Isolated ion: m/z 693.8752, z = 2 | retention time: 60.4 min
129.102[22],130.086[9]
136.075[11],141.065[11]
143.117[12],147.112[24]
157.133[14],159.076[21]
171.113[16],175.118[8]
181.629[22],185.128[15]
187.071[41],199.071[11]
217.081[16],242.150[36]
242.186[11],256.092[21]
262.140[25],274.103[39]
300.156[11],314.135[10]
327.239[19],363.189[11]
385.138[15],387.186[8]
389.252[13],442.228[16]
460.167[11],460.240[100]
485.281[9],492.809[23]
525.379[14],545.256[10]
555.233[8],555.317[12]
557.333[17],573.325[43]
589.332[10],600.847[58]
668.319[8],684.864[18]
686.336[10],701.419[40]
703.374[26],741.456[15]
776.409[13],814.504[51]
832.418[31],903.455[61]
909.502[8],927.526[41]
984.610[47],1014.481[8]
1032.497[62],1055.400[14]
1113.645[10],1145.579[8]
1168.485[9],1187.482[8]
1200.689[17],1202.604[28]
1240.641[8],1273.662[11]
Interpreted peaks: 129.102 (y(1)-H2O), 130.086 (y(1)-NH3), 143.117 (int GL-CO), 147.112 (y(1)), 159.076 (a(2)), 171.113 (int GL), 187.071 (b(2)), 199.071 (int ES-H2O), 217.081 (int ES), 242.186 (int LK), 256.092 (b(3)-H2O), 262.140 (y(2)), 274.103 (b(3)), 300.156 (int EGL), 314.135 (int PTD), 363.189 (y(3)), 385.138 (b(4)-H2O), 387.186 (int SEGL), 442.228 (y(4)-H2O), 460.167 (b(5)), 460.240 (y(4)), 492.809 (y(9)^2+), 555.317 (y(5)-H2O), 557.333 (y(10)^2+), 573.325 (y(5)), 600.847 (y(11)^2+), 668.319 (b(7)-H2O), 686.336 (b(7)), 701.419 (y(6)), 814.504 (y(7)), 909.502 (b(9)-H2O), 984.610 (y(9)), 1113.645 (y(10)), 1200.689 (y(11)), 1240.641 (b(12))
Best hit: GESEGLLKLPTDK [99%]
Elemental formula: C60H103N15O22
Calculated mass: 1385.7402 Da
Explained intensity: 59%
Bonds covered: 11 of 12
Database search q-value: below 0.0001

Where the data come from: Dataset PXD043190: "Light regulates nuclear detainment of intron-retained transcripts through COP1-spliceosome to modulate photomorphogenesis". Sample origin: Arabidopsis thaliana. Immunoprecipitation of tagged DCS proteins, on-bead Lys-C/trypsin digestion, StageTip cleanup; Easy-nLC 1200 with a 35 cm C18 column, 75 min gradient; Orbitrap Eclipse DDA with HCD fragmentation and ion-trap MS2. Sample details: genotype: DCS1 overexpression (YFP tag); treatment: immunoprecipitation bait DCS1 (YFP tag). Peptides were generated by digestion with trypsin. Precursor fragmentation: HCD.